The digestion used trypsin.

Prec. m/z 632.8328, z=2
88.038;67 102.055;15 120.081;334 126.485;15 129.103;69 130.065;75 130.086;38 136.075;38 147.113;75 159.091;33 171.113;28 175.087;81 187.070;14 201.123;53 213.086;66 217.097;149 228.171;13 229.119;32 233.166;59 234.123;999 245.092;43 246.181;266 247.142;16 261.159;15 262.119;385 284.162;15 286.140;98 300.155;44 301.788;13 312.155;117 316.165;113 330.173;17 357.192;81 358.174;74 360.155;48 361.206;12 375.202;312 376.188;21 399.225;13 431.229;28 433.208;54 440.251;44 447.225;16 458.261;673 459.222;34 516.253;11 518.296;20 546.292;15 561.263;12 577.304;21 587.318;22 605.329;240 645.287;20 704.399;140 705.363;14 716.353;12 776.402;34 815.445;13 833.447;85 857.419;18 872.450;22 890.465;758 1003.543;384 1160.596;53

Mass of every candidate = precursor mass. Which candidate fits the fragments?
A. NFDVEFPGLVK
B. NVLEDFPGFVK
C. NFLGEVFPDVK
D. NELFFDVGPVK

C fits best.

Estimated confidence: 99%
What each peak is:
mz,ion
147.113,y1
246.181,y2
361.206,y3
458.261,y4
605.329,y5
704.399,y6
833.447,y7
890.465,y8
1003.543,y9
262.119,b2
375.202,b3
561.263,b5
129.103,y1-H2O
130.086,y1-NH3
228.171,y2-H2O
440.251,y4-H2O
587.318,y5-H2O
872.450,y8-H2O
245.092,b2-NH3
357.192,b3-H2O
358.174,b3-NH3
234.123,a2
171.113,internal-LG
187.070,internal-GE
201.123,internal-EV-CO
213.086,internal-PD
229.119,internal-EV
233.166,internal-FL-CO
247.142,internal-VF
261.159,internal-FL
286.140,internal-GEV
300.155,internal-LGE
312.155,internal-PDV
360.155,internal-FPD
376.188,internal-EVF
399.225,internal-LGEV
433.208,internal-GEVF
447.225,internal-FLGE
459.222,internal-VFPD
88.038,immonium D
102.055,immonium E
120.081,immonium F